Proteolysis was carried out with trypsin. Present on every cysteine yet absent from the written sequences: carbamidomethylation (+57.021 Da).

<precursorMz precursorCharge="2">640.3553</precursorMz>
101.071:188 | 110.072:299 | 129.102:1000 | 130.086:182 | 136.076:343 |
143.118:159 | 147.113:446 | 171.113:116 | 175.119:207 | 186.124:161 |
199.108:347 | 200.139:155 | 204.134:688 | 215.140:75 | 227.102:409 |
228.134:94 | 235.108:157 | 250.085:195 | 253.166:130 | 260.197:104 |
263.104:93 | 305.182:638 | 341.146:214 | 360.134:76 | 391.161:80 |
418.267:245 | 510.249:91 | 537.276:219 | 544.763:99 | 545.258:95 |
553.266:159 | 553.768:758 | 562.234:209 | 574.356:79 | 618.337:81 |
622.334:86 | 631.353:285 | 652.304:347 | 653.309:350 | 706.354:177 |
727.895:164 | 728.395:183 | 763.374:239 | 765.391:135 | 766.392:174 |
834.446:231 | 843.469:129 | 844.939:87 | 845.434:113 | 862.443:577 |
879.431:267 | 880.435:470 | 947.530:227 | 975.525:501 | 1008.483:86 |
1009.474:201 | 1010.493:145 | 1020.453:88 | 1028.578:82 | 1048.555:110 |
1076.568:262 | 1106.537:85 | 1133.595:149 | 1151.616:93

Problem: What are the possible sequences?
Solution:
  IRGSYEGVLTGK, 99%

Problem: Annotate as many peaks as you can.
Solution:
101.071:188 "unknown" | 110.072:299 "unknown" | 129.102:1000 "y1-18" | 130.086:182 "y1-17" | 136.076:343 "imm(Y)" |
143.118:159 "unknown" | 147.113:446 "y1" | 171.113:116 "unknown" | 175.119:207 "unknown" | 186.124:161 "y2-18" |
199.108:347 "unknown" | 200.139:155 "unknown" | 204.134:688 "y2" | 215.140:75 "unknown" | 227.102:409 "unknown" |
228.134:94 "unknown" | 235.108:157 "unknown" | 250.085:195 "unknown" | 253.166:130 "b2-17" | 260.197:104 "unknown" |
263.104:93 "unknown" | 305.182:638 "y3" | 341.146:214 "unknown" | 360.134:76 "unknown" | 391.161:80 "unknown" |
418.267:245 "y4" | 510.249:91 "unknown" | 537.276:219 "unknown" | 544.763:99 "unknown" | 545.258:95 "unknown" |
553.266:159 "unknown" | 553.768:758 "unknown" | 562.234:209 "unknown" | 574.356:79 "y6" | 618.337:81 "unknown" |
622.334:86 "unknown" | 631.353:285 "prec-18(2+)" | 652.304:347 "unknown" | 653.309:350 "unknown" | 706.354:177 "b6" |
727.895:164 "unknown" | 728.395:183 "unknown" | 763.374:239 "b7" | 765.391:135 "unknown" | 766.392:174 "unknown" |
834.446:231 "a8" | 843.469:129 "unknown" | 844.939:87 "unknown" | 845.434:113 "unknown" | 862.443:577 "b8" |
879.431:267 "unknown" | 880.435:470 "unknown" | 947.530:227 "a9" | 975.525:501 "b9" | 1008.483:86 "unknown" |
1009.474:201 "unknown" | 1010.493:145 "unknown" | 1020.453:88 "unknown" | 1028.578:82 "unknown" | 1048.555:110 "unknown" |
1076.568:262 "b10" | 1106.537:85 "unknown" | 1133.595:149 "b11" | 1151.616:93 "unknown"

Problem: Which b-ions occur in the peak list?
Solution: b6, b7, b8, b9, b10 and b11.

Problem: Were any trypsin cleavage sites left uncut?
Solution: No cut occurred after R2, so the count is 1.

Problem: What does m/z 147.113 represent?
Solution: m/z 147.113 is identified as y1, representing the last residue (K), charge 1+.